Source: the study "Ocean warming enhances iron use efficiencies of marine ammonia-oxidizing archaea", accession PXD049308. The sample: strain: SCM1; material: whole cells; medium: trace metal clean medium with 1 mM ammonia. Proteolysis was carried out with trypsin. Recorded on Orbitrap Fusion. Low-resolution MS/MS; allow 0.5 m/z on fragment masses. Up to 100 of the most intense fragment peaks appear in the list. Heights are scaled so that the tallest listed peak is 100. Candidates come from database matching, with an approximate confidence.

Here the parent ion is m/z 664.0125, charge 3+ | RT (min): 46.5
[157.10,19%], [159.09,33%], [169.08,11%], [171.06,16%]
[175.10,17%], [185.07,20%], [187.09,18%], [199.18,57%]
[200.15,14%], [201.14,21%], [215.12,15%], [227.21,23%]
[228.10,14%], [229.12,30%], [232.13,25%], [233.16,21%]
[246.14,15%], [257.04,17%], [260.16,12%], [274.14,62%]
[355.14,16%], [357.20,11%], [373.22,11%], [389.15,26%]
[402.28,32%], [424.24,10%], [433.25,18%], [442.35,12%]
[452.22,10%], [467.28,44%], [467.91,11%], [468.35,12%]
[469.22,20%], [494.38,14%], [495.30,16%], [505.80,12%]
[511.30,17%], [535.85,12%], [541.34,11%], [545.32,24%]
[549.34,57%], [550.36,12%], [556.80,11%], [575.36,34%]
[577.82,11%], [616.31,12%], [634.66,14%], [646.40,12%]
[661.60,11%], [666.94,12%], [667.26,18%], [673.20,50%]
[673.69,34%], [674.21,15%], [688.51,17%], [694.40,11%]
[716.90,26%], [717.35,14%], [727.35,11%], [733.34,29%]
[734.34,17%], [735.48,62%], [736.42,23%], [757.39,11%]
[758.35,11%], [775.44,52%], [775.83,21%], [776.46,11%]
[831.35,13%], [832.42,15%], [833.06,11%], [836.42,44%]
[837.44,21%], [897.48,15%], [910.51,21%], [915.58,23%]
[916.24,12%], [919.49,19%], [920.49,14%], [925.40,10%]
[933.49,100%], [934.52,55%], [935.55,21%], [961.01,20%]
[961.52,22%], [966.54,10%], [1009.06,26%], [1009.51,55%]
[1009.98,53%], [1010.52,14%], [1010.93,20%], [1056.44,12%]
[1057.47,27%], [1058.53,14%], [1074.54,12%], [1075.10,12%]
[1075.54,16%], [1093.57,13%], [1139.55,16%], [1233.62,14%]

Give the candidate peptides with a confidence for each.
LITNPAEGNFPTWFLNR
Confidence: 0.99

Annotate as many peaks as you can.
y1 175.10
y3 402.28
y4 549.34
y5 735.48
y6 836.42
y7 933.49
y7^2+ 467.28
b2 227.21
b4 442.35
b9 910.51
b10 1057.47
b11^2+ 577.82
y1-18 157.10
b4-18 424.24
a2 199.18
a5 511.30
y5-18 or y12-18^2+ 717.35
imm(W) 159.09
y4 isotope 550.36
y5 isotope 736.42
y6 isotope 837.44
y7 isotope 934.52
b10 isotope 1058.53

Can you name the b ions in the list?
b2, b4, b9, b10 and b11.

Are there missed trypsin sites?
No missed cleavages.

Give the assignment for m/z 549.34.
The signal at m/z 549.34 is annotated y4: the last 4 residues (FLNR), charge 1+.